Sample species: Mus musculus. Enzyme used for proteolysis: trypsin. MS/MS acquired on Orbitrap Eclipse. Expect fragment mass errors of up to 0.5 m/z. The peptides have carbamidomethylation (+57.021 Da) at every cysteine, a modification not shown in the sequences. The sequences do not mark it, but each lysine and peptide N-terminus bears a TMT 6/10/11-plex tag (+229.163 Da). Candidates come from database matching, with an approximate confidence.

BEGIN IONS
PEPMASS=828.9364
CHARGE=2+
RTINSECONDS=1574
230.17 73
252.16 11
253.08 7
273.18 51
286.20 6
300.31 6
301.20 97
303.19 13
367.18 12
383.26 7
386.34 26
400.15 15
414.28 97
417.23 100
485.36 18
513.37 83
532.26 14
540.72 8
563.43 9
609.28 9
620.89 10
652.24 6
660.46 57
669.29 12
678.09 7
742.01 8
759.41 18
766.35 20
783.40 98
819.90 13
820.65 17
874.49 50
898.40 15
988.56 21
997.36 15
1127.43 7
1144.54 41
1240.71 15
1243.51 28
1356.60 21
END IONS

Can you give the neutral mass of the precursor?
Multiplying (m/z − 1.00728) by 2 gives a neutral mass of 1655.858 Da.

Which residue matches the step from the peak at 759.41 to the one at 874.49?
The observed gap, 115.08, agrees with the residue mass of aspartate (D), 115.03.

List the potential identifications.
ALVFVDNHDNQR [99%]

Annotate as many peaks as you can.
a1 = 273.18 | y2-NH3 = 286.20 | b1 = 301.20 | y2 = 303.19 | y6-H2O^2+ = 383.26 | a2 = 386.34 | y3-NH3 = 400.15 | b2 = 414.28 | y3 = 417.23 | a3 = 485.36 | b3 = 513.37 | y4 = 532.26 | b8^2+ = 563.43 | b9^2+ = 620.89 | y5-NH3 = 652.24 | b4 = 660.46 | y5 = 669.29 | b10^2+ = 678.09 | b11^2+ = 742.01 | b5 = 759.41 | y6-NH3 = 766.35 | y6 = 783.40 | p-H2O^2+ = 819.90 | b6 = 874.49 | y7 = 898.40 | b7 = 988.56 | y8 = 997.36 | y9-NH3 = 1127.43 | y9 = 1144.54 | b9 = 1240.71 | y10 = 1243.51 | y11 = 1356.60